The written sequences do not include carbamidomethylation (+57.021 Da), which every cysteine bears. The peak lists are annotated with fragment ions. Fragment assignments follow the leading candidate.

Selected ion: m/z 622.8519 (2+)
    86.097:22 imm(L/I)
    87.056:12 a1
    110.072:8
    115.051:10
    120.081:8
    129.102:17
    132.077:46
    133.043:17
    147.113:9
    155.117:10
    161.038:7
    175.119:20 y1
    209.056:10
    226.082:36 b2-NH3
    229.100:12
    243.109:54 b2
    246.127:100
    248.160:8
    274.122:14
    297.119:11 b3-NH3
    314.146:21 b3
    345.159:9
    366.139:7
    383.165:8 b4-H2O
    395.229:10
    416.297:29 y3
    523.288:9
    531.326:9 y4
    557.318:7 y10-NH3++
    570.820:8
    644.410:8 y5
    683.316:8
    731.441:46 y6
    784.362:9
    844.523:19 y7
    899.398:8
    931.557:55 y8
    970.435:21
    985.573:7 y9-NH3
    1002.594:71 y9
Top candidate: NQASISLDKLR
How sure: confident, 99%
Runners-up: none in contention
Molecular formula: C52H93N17O18 | Calculated monoisotopic mass: 1243.6884 Da | Intensity explained: 55% | Bonds covered: 8 of 10 | Source protein: SH3 domain-containing protein (DPMN_053026, A0A9D4CMY5) | Residues: 50-60 | Organism: Dreissena polymorpha | Residues the ladder does not order: N1-Q2, K9-L10
Probably mixed in: CLADTCGAFTK, 2+, precursor 622.28. Ions: y1 147.113, y2 248.160, b2 274.122, b3 345.159, y3 395.229, y5 523.288, y6 683.316, y7 784.362, y8 899.398, y9 970.435

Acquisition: Origin (species): Dreissena polymorpha. Protein cleavage by trypsin. Source instrument: Q Exactive HF.